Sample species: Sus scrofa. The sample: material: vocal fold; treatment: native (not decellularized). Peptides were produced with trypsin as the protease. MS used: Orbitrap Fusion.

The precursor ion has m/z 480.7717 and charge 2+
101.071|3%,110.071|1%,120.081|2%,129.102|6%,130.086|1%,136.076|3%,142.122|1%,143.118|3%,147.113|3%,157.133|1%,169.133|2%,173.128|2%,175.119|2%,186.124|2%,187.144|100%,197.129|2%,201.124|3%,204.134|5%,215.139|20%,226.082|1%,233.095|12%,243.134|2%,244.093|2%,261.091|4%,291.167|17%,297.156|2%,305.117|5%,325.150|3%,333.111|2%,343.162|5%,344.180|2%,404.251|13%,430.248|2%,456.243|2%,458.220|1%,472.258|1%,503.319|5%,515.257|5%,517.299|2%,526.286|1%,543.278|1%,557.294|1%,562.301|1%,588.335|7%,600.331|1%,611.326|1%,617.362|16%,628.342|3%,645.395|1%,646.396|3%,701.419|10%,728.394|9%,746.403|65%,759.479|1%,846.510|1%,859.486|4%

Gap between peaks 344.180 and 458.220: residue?
gap=114.040; residue=asparagine (N); residue mass=114.043

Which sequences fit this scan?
{"TLENVLSGK": "99%"}

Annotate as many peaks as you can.
y1 = 147.11, y2 = 204.13, y3 = 291.17, y4 = 404.25, y5 = 503.32, y6 = 617.36, y7 = 746.40, y8 = 859.49, y8 2+ = 430.25, b2 = 215.14, b3 = 344.18, b4 = 458.22, b5 = 557.29, y1-H2O = 129.10, y1-NH3 = 130.09, y2-H2O = 186.12, y6-NH3 = 600.33, y7-H2O = 728.39, b2-H2O = 197.13, a2 = 187.14, precursor-NH3 2+ = 472.26, internal-LS-CO = 173.13, internal-LS = 201.12, internal-EN-H2O = 226.08, internal-LE = 243.13, internal-EN = 244.09, internal-ENV-H2O = 325.15, internal-ENV = 343.16, internal-LENV = 456.24

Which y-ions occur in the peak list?
y1, y2, y3, y4, y5, y6, y7 and y8.

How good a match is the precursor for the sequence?
Theoretical m/z 480.7717; mass error +0.1 ppm.

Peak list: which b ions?
b2, b3, b4 and b5.